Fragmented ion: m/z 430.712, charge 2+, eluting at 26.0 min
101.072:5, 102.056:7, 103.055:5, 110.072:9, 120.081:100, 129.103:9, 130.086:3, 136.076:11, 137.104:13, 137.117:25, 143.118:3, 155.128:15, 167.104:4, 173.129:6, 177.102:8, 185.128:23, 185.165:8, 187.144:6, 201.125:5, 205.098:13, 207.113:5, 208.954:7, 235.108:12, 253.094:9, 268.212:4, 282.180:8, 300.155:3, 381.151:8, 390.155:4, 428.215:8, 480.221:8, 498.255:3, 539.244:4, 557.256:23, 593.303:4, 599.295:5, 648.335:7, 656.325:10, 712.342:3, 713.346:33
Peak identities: 185.13 [y1+], 300.16 [y2+], 428.22 [y3+], 557.26 [y4+], 656.33 [y5+], 713.35 [y6+], 205.10 [b2+], 539.24 [y4-H2O+], 177.10 [a2+], 101.07 [immonium Q], 102.06 [immonium E], 120.08 [immonium F]
ID: FGVEQDR[Label:13C(6)15N(4)]
P(correct): 0.99
PTMs: a heavy SILAC label on R7 | Backbone bonds with an ion: 6 of 6 | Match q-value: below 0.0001 | Precursor neutral mass: 859.409 Da | Order taken from the database: none

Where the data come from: SILAC-labeled Huh7.5 cells, biotin labeling, streptavidin pull-down of mixed light/heavy lysates, SDS-PAGE and in-gel trypsin digestion; nanoAcquity C18 60 min gradient, Q Exactive DDA top15 HCD. Enzyme used for proteolysis: trypsin. MS/MS on Q Exactive, fragmentation by HCD.